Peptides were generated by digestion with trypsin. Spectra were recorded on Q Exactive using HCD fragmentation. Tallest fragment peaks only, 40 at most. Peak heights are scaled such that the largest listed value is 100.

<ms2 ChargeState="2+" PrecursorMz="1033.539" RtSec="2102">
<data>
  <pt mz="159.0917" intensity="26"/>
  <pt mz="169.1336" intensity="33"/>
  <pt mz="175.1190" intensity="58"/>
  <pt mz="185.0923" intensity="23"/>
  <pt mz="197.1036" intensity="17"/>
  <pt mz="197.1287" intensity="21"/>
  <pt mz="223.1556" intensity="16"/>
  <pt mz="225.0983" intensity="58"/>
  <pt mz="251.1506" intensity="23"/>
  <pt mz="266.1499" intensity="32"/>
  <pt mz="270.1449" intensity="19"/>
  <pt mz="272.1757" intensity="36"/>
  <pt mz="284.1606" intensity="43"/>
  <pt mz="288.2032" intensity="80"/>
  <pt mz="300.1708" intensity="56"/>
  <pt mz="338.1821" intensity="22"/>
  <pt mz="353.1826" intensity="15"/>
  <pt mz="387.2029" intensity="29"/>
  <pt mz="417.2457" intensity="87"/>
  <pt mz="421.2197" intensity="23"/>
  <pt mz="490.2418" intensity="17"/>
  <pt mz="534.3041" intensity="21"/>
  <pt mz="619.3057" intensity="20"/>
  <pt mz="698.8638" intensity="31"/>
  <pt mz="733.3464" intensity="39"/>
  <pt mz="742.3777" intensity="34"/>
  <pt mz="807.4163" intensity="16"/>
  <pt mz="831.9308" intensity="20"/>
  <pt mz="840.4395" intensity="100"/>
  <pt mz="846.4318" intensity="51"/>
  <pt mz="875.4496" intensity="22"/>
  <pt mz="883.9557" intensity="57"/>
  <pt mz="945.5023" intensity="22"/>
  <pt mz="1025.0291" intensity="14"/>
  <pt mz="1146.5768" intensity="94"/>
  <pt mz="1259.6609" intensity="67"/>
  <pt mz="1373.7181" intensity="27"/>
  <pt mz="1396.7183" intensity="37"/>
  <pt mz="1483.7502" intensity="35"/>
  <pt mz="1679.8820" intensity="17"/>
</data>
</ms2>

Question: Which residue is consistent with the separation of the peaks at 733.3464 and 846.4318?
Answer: Measured gap 113.0854 versus residue mass 113.0841: a match to leucine or isoleucine (L/I).

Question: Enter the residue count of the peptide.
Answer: 18 residues in total.

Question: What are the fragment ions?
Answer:
imm(W): 159.09
PV-28 internal: 169.13
y1: 175.12
SP internal: 185.09
SH-28 internal: 197.10
PV internal: 197.13
HL-28 internal: 223.16
SH internal: 225.10
HL internal: 251.15
SPV-18 internal: 266.15
a2: 272.18
SPV internal: 284.16
y2: 288.20
b2: 300.17
SHL internal: 338.18
b3: 387.20
y3: 417.25
PVSH internal: 421.22
PVSHL internal: 534.30
y5: 619.31
y12^2+: 698.86
y6: 733.35
y13^2+: 742.38
b7: 807.42
y15-17^2+: 831.93
y15^2+: 840.44
y7: 846.43
y16-17^2+: 875.45
y16^2+: 883.96
y8: 945.50
prec-17^2+: 1025.03
y10: 1146.58
y11: 1259.66
y12: 1396.72
y13: 1483.75
y15: 1679.88

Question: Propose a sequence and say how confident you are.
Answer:
1) IWSPVSHLNSVLNSDELR, probability 0.99

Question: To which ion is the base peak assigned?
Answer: At m/z 840.4395: y15^2+, corresponding to the last 15 residues (PVSHLNSVLNSDELR), charge 2+.

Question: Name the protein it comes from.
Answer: oligopeptidase A (ERJ77_13935, A0AAW4BGN0), residues 66 to 83; it is shared, with other genes numbering 4.

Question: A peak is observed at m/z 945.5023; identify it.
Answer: The ion observed at m/z 945.5023 is y8. It represents the last 8 residues (VLNSDELR), charge 1+.